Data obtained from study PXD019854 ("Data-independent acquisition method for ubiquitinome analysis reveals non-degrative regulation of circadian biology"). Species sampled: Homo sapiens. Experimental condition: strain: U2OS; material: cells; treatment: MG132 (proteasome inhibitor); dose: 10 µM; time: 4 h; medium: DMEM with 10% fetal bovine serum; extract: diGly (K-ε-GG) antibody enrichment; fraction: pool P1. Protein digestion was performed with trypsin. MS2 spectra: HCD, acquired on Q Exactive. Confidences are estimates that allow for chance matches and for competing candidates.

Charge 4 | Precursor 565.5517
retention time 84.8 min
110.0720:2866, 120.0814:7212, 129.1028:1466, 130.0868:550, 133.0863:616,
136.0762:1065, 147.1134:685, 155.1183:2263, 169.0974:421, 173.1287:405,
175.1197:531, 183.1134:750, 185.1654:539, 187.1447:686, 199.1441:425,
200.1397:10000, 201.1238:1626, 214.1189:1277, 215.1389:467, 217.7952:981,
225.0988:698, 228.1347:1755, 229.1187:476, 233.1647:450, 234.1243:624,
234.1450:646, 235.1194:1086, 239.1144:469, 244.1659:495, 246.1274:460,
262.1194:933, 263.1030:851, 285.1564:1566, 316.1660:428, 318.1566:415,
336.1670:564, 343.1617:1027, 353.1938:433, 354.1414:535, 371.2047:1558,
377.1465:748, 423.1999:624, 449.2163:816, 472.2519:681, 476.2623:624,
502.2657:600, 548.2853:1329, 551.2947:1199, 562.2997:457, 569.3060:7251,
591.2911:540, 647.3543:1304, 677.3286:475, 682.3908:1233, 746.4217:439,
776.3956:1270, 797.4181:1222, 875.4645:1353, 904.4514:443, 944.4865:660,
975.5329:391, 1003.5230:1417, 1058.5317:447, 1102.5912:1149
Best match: (cam)-GLDIPHVDVVVNFDIPTHSK - favoured, 65%; else something unlisted - outside chance, 35%
Neutral mass: 2258.178 Da
Peak labels:
110.07 → H immonium
120.08 → F immonium
129.10 → y1-H2O
130.09 → y1-NH3
147.11 → y1
199.14 → int VV
200.14 → a2
201.12 → int LD-CO
214.12 → int VN
225.10 → int HS
228.13 → b2
229.12 → int LD
234.12 → int NF-CO
234.15 → y2
235.12 → int PH
239.11 → int TH
262.12 → int NF
263.10 → int FD
285.16 → y5++
318.16 → int PTH-H2O
336.17 → int PTH
343.16 → b3
353.19 → y3-H2O
371.20 → y3
377.15 → int NFD
423.20 → int PTHS
449.22 → int PHVD
472.25 → y4
502.27 → b9++
548.29 → int PHVDV
551.29 → y5-H2O
569.31 → y5
647.35 → int PHVDVV
682.39 → y6
797.42 → y7
904.45 → b8
944.49 → y8
975.53 → a9
1003.52 → b9
1058.53 → y9
1102.59 → b10